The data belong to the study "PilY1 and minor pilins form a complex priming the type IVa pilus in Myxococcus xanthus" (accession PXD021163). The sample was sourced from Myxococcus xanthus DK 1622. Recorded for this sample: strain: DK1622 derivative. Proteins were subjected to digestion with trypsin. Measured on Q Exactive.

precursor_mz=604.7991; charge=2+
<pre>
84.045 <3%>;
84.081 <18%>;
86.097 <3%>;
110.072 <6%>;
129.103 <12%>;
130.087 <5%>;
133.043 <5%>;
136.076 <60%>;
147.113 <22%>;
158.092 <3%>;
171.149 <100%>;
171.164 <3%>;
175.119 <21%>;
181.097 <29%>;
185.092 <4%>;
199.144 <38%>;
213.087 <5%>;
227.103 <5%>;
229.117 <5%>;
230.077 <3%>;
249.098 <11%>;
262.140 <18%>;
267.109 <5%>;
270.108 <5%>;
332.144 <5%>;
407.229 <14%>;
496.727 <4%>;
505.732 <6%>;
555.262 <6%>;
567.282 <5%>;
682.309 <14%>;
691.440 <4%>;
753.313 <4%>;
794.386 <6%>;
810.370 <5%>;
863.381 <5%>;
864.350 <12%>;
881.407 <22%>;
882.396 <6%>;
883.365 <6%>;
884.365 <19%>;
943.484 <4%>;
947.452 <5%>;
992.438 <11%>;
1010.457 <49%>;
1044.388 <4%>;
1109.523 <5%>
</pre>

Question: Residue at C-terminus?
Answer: K = lysine.

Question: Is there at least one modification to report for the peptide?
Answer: The answer is no.

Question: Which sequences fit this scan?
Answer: VVESGFRGDDK, 99%

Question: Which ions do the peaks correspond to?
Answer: 84.05 (imm E-H2O); 84.08 (imm K-NH3); 129.10 (y1-H2O+); 130.09 (y1-NH3+); 147.11 (y1+); 171.15 (a2+); 199.14 (b2+); 229.12 (internal-VE); 262.14 (y2+); 496.73 (y9-H2O++); 505.73 (y9++); 555.26 (y10++); 794.39 (y7+); 881.41 (y8+); 947.45 (b9+); 992.44 (y9-H2O+); 1010.46 (y9+); 1109.52 (y10+)

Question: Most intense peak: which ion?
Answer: The ion a2+ accounts for m/z 171.149: the first 2 residues (VV), charge 1+, minus CO.

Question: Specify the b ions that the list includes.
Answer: b2 and b9.